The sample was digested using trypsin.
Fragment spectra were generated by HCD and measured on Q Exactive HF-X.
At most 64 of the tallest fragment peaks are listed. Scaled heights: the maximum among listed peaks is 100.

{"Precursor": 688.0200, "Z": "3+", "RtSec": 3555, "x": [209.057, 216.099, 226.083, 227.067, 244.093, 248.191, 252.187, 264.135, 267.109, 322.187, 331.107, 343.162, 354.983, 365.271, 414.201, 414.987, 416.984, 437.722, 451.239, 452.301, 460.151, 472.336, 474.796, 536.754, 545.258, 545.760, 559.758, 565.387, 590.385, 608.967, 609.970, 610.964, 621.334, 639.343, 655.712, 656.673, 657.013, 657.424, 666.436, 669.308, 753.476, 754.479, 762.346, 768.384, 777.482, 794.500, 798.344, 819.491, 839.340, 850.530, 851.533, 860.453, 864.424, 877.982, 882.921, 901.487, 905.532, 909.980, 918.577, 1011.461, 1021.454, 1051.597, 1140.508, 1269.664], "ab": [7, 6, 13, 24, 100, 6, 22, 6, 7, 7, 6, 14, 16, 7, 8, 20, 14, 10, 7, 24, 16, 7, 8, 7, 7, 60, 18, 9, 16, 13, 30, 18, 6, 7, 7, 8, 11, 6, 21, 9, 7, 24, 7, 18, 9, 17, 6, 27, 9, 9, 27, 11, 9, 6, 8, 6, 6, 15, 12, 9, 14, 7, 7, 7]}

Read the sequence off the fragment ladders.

Precursor neutral mass is 2061.038 Da (m/z 688.0200, charge state 3+).

y ladder from the C-terminus, baseline water + proton = 19.018:
y? 252.187: +233.169 = a gap (residues unknown)
y? 365.271: +113.084 = L/I
y? 452.301: +87.030 = S
y? 565.387: +113.086 = L/I
y? 666.436: +101.049 = T
y? 794.500: +128.064 = Q
y? 1051.597: +257.097 = a gap, perhaps A + W, or C(+57.02) + P, or E + Q
y? 1269.664: +218.067 = a gap, perhaps A + M(+15.99), or M + S
Taking the last y ion from MH+ leaves 792.38 = a gap (residues unknown)

Reading from the N-terminal end, the b series starts at a proton (1.007):
b2 244.093: +243.086 = a gap, perhaps D + Q, or E + N, or G + W
b3 343.162: +99.069 = V
b4 414.201: +71.039 = A
b? 864.424: +450.223 = a gap (residues unknown)
b? 1011.461: +147.037 = M(+15.99)
b? 1140.508: +129.047 = E

b 414.201 plus y 1269.664 differs from the neutral mass plus two protons by 379.19 = a gap (residues unknown)
b 864.424 plus y 1269.664 differs from the neutral mass plus two protons by 71.04 = A
b 1140.508 plus y 794.500 differs from the neutral mass plus two protons by 128.04 = Q

Reading, N- to C-terminus: [243.086 Da]VA[379.19 Da]AM(+15.99)EQQTLSL[233.169 Da] (unresolved stretches are given as masses). Any L could be I.

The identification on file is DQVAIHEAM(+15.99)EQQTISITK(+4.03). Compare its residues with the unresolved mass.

243.086: DQ, 243.086 by calculation
379.19: IHE, 379.186 by calculation
233.169: TK(+4.03), 233.168 by calculation
Whole peptide: calculated 2061.035 Da, measured 2061.038.

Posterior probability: 99%
Ion assignments: a2 216.099, b2-H2O 226.083, b2-NH3 227.067, b2 244.093, y2 252.187, internal HE 267.109, internal AIH 322.187, b3 343.162, y3 365.271, b4 414.201, y4 452.301, y5 565.387, y6 666.436, y13 2+ 768.384, y7 794.500, y15 2+ 860.453, b8 864.424, y16-CH4SO 2+ 877.982, y8-NH3 905.532, y16 2+ 909.980, b9 1011.461, y9 1051.597, b10 1140.508, y11 1269.664